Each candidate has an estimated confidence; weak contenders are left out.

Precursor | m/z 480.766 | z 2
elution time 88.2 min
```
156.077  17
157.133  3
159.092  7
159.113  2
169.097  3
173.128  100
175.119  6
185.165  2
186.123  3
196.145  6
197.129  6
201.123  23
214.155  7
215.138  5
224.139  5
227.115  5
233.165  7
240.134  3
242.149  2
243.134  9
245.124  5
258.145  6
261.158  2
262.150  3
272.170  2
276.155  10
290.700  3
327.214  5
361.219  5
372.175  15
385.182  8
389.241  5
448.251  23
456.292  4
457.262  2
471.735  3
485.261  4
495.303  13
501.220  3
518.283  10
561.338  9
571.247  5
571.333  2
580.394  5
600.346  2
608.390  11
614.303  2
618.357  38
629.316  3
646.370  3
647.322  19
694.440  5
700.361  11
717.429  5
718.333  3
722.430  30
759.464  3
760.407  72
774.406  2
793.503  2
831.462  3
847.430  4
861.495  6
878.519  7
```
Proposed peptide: SILEEIEK, near certain
Mods: none
Chemical formula: C42H73N9O16
Calculated mass: 959.5175 Da
Cleavages seen: 5 of 7
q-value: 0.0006
Peak assignments:
173.128: a2
760.407: y6
201.123: b2
647.322: y5
372.175: internal LEE
518.283: y4
276.155: y2
243.134: internal LE
258.145: y2-H2O
389.241: y3
215.138: internal LE-CO
485.261: internal ILEE
629.316: y5-H2O
501.220: internal EEIE

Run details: The sample under study is from Aquifex aeolicus. Recorded for this sample: strain: VF5; material: cells; medium: SME mineral medium with thiosulfate under H2/CO2; time: late exponential phase; extract: total protein extract (5% SDS), S-Trap digestion. Proteolysis: trypsin. Instrument and fragmentation method: Q Exactive, HCD.